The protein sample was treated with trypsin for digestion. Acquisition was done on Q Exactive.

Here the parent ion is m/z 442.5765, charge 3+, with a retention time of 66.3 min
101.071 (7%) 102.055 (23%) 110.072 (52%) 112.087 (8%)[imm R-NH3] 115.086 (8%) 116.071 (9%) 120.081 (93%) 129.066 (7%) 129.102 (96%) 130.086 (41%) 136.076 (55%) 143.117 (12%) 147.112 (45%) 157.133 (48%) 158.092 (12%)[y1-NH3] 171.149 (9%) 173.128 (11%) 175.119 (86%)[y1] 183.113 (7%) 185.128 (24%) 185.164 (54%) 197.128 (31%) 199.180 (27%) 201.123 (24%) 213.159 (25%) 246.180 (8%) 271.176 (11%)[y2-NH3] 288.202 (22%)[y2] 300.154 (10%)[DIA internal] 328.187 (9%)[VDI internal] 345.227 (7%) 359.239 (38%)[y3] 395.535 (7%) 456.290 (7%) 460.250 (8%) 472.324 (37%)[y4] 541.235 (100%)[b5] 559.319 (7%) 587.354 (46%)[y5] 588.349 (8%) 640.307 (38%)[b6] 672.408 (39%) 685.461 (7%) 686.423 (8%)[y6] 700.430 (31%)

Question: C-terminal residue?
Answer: Arginine [R].

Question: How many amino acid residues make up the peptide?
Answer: 12 residues long.

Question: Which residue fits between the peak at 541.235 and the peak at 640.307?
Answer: The gap amounts to 99.072; the matching residue is valine (V) at residue mass 99.068.

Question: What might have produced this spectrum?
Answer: RPGDDVVDIALR (99%)

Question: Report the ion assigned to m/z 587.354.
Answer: Ion: y5. m/z: 587.354. Corresponds to the last 5 residues (DIALR), charge 1+.

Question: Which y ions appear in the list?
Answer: y1, y2, y3, y4, y5 and y6.

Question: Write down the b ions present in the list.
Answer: b5 and b6.